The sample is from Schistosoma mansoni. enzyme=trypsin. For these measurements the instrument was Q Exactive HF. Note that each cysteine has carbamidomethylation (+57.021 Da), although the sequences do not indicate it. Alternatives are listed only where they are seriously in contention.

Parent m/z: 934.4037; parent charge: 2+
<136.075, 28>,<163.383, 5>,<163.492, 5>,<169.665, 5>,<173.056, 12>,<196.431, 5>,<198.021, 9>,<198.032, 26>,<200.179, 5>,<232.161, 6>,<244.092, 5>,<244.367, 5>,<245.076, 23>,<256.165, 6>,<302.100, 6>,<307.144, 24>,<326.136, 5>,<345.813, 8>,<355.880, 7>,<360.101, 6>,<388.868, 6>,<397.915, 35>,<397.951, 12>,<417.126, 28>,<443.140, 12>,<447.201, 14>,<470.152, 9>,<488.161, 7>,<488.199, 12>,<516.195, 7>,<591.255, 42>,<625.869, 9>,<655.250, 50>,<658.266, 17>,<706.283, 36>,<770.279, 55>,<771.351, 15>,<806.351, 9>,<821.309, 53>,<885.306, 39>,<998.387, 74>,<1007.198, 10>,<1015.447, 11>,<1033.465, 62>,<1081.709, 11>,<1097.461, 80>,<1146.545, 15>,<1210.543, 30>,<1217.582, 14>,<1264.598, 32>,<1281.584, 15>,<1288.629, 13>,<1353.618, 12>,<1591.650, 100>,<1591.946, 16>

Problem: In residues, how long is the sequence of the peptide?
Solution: Its length is 18 residues.

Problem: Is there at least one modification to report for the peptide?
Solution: Yes. Present: deamidation on N12 and oxidation on M16.

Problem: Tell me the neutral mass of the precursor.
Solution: The calculation (m/z − 1.00728) × 2 returns 1866.793 Da.

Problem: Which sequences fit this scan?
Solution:
- GDEDVAALVIDN(deam)GSGM(ox)CK: 99%

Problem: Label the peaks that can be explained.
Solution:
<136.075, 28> ?,<163.383, 5> ?,<163.492, 5> ?,<169.665, 5> ?,<173.056, 12> b2,<196.431, 5> ?,<198.021, 9> ?,<198.032, 26> ?,<200.179, 5> ?,<232.161, 6> ?,<244.092, 5> ?,<244.367, 5> ?,<245.076, 23> ?,<256.165, 6> internal-AAL,<302.100, 6> b3,<307.144, 24> y2,<326.136, 5> ?,<345.813, 8> ?,<355.880, 7> ?,<360.101, 6> internal-DED,<388.868, 6> ?,<397.915, 35> ?,<397.951, 12> ?,<417.126, 28> b4,<443.140, 12> ?,<447.201, 14> y4-CH4SO,<470.152, 9> ?,<488.161, 7> ?,<488.199, 12> a5,<516.195, 7> b5,<591.255, 42> y6-CH4SO,<625.869, 9> ?,<655.250, 50> y6,<658.266, 17> b7,<706.283, 36> y7-CH4SO,<770.279, 55> y7,<771.351, 15> b8,<806.351, 9> ?,<821.309, 53> y8-CH4SO,<885.306, 39> y8,<998.387, 74> y9,<1007.198, 10> ?,<1015.447, 11> ?,<1033.465, 62> y10-CH4SO,<1081.709, 11> ?,<1097.461, 80> y10,<1146.545, 15> y11-CH4SO,<1210.543, 30> y11,<1217.582, 14> y12-CH4SO,<1264.598, 32> ?,<1281.584, 15> y12,<1288.629, 13> ?,<1353.618, 12> ?,<1591.650, 100> ?,<1591.946, 16> ?

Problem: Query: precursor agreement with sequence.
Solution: -2.5 ppm, based on a calculated m/z of 934.4060.

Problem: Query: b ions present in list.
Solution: b2, b3, b4, b5, b7 and b8.

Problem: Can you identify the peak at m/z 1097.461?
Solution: The signal at m/z 1097.461 corresponds to y10, namely the last 10 residues (VIDNGSGMCK), charge 1+.

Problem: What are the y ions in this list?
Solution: y2, y6, y7, y8, y9, y10, y11 and y12.